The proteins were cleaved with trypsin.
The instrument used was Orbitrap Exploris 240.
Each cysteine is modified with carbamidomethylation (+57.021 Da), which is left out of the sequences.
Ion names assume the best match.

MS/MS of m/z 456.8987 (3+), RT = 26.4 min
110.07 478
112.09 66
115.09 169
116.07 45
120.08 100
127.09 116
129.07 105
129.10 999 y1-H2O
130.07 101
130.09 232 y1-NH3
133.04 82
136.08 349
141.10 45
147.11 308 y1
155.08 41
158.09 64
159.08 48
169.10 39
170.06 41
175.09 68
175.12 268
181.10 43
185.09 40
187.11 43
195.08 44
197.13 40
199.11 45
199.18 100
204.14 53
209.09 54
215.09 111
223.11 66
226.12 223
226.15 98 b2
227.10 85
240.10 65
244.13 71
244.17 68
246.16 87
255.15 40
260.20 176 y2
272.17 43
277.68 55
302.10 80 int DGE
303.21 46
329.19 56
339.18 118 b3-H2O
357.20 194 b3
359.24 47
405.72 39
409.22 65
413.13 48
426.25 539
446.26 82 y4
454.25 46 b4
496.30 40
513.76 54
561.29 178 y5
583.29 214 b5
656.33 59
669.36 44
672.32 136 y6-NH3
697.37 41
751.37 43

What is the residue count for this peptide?
12 residues.

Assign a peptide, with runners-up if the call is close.
KPMPEPQDGELK, probability 0.99